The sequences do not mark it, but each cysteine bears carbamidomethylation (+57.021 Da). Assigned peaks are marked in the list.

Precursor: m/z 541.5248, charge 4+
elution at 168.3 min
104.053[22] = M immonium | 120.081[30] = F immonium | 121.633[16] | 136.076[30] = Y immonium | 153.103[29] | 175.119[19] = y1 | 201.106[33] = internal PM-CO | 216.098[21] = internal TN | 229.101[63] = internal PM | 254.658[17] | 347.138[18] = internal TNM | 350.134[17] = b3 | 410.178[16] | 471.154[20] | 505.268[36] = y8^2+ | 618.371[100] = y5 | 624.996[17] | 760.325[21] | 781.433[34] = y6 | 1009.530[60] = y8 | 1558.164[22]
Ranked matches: {"YDAFLVTNMVPMYPAFKR": "90%"}
Mods: none; Molecular formula: C102H151N23O25S2; Calculated monoisotopic mass: 2162.0693 Da; Precursor mass error: +0.4 ppm; Cleavages seen: 5 of 17; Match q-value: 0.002; Species: Mus musculus

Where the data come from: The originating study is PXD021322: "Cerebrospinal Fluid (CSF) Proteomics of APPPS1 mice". The sample material stems from Mus musculus. The study explores proteome changes in the cerebrospinal fluid of APPPS1 transgenic mice, a model of β-amyloidosis, across age and disease. The aim is to relate cerebrospinal fluid protein changes to disease-state microglia signatures. Sample conditions: material: cerebrospinal fluid; time: adult. Cleavage enzyme: trypsin. The mass spectrometer used was Q Exactive, with HCD as the fragmentation method.